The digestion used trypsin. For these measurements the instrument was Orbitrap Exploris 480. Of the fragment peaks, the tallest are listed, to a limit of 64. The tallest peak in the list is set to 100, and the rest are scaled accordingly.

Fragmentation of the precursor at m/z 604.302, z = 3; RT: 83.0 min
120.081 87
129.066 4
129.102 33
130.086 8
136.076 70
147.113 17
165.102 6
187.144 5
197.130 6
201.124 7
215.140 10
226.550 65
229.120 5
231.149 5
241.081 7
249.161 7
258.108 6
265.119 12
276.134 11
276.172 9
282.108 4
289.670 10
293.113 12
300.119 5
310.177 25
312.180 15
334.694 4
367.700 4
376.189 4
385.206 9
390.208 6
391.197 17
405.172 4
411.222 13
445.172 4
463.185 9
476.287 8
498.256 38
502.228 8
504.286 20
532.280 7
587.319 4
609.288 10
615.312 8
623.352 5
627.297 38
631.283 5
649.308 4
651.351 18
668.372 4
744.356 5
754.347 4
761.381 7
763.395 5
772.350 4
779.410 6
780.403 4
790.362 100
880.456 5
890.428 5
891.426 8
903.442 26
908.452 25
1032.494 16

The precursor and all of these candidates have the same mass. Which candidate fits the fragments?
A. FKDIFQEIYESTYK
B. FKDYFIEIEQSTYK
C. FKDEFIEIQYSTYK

Candidate A: FKDIFQEIYESTYK. A count of matched b and y ions gives 15 for A, 6 for B and 7 for C.

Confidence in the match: secure, 99%
Fragment assignments: y1 147.113, y2 310.177, y3 411.222, y4 498.256, y5 627.297, y6 790.362, y7 903.442, y8 1032.494, b2 276.172, b3 391.197, b4 504.286, b5 651.351, b6 779.410, b6++ 390.208, b7 908.452, y1-H2O 129.102, y1-NH3 130.086, y5-H2O 609.288, y6-H2O 772.350, b7-H2O 890.428, b7-NH3 891.426, a4 476.287, a5 623.352, a7 880.456, int. DI-CO 201.124, int. DI 229.120, int. QE 258.108, int. TY 265.119, int. FQ 276.134, int. YE 293.113, int. DIF 376.189, immonium F 120.081, immonium Y 136.076